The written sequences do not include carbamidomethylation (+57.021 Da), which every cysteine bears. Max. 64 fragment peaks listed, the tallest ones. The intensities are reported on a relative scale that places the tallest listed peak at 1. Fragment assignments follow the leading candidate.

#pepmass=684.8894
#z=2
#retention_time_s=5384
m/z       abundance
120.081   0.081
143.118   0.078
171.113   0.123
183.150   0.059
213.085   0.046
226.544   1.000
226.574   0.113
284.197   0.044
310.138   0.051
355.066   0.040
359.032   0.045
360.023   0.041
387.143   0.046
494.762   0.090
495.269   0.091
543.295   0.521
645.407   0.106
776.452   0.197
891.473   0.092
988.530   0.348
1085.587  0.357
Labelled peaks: 543.30 (y(9)++), 1085.59 (y(9)+), 988.53 (y(8)+), 776.45 (y(6)+), 171.11 (b(2)+), 645.41 (y(5)+), 891.47 (y(7)+), 494.76 (y(8)++), 120.08 (imm. F), 143.12 (a(2)+), 310.14 (int PPD), 284.20 (b(3)+)
Best match: AVIPPDMPLFLR (0.99)
PTMs: none; Chemical formula: C65H105N15O15S; Theoretical neutral mass: 1367.7635 Da; Matched intensity: 59%; Order not shown by the fragments: A1-V2, P8-R12

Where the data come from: The analysed material came from Fomitopsis pinicola. The sample was digested using trypsin. The mass spectrometer used for acquisition was Orbitrap Exploris 480.